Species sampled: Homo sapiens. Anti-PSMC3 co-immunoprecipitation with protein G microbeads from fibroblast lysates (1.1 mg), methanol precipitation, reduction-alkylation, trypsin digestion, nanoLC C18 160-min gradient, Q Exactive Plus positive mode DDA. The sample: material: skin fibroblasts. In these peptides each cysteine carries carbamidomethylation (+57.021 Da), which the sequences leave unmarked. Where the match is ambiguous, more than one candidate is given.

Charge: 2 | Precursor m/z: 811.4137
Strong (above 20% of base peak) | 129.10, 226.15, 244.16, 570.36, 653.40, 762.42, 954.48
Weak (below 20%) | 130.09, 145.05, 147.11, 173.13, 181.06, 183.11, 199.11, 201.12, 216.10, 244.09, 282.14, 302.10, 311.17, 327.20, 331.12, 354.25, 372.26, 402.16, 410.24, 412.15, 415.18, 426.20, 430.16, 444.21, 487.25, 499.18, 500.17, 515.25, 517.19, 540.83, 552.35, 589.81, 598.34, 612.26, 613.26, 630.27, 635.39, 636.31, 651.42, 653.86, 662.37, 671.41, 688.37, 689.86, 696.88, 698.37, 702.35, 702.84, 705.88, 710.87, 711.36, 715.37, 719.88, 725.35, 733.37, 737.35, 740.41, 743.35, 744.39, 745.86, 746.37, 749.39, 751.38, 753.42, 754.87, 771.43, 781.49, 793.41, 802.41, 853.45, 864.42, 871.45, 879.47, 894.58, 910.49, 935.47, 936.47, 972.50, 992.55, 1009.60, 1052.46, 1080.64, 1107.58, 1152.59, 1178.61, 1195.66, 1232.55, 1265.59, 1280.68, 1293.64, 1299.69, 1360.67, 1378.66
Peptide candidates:
* ISQDADLKT[+79.9663]PTKPK - 95%
Molecular formula: C67H117N18O26P; Monoisotopic mass: 1620.8124 Da; Precursor mass error: +0.3 ppm; Protein: Ankycorbin (RAI14, Q9P0K7); Observed mass: 1620.813 Da; Order not fixed by the main ion series: P10-T11
Peak annotations:
precursor-H3PO4++ 762.42
y2 244.16
y5 570.36
y6-H3PO4 653.40
y2-H2O 226.15
y1-H2O 129.10
b9-H3PO4 954.48
y13-H3PO4++ 705.88
b12 1378.66
b6 630.27
y13++ 754.87
b12-H3PO4 1280.68
y3 372.26
b8 871.45
b7 743.35
b4 444.21
precursor-H2O++ 802.41
internal PTK 327.20
y12-H3PO4++ 662.37
internal SQD 331.12
y11-H3PO4 1195.66
y8 992.55
y11 1293.64
y1 147.11
y9-H3PO4 1009.60
y7-H3PO4 781.49
y8-H3PO4 894.58
y10-H3PO4 1080.64
b6-H2O 612.26
y9 1107.58
b3-H2O 311.17
y7 879.47
internal SQDA 402.16
b2 201.12
y10 1178.61
y6 751.38
a2 173.13
y5-H2O 552.35
internal SQ 216.10
b11-H2O 1232.55
internal QD 244.09
y12-NH3++ 702.84
b5 515.25
y10++ 589.81
y6-H2O 733.37
internal QDAD 430.16
a7 715.37
b7-H2O 725.35
internal DADL 415.18
y13-H2O++ iso1 746.37
y12-H2O++ 702.35
b2-H2O 183.11
y10-H3PO4++ 540.83
b9 1052.46
b8-H2O 853.45
y11-H3PO4++ 598.34
b4-H2O 426.20
y13-H2O++ 745.86
internal DAD 302.10
internal PT 199.11
a5 487.25
b11-H3PO4 1152.59
y1-NH3 130.09
y3-H2O 354.25
b6-H2O iso1 613.26